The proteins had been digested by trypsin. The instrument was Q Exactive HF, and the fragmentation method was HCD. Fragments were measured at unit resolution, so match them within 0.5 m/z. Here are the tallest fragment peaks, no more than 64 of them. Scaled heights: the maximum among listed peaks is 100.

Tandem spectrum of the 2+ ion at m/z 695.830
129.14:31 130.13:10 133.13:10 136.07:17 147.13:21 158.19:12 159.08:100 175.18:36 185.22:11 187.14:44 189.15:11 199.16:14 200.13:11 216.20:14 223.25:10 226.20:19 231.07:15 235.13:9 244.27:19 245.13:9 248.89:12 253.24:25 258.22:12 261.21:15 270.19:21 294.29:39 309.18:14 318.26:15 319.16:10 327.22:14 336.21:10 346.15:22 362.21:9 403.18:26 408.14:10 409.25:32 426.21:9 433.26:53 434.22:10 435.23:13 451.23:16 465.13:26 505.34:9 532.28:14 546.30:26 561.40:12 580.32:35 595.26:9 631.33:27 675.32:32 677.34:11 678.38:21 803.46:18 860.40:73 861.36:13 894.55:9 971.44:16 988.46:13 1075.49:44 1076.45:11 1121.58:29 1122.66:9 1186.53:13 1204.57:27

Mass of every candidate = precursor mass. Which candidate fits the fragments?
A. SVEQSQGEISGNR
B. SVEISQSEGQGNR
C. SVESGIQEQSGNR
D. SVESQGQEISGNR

Candidate D.

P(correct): 99%
Peak identities: 159.08 -> a2; 175.18 -> y1; 187.14 -> b2; 346.15 -> y3; 403.18 -> b4; 433.26 -> y4; 434.22 -> y4 isotope; 546.30 -> y5; 675.32 -> y6; 803.46 -> y7; 860.40 -> y8; 861.36 -> y8 isotope; 971.44 -> y9-NH3; 988.46 -> y9; 1075.49 -> y10; 1076.45 -> y10 isotope; 1186.53 -> y11-H2O; 1204.57 -> y11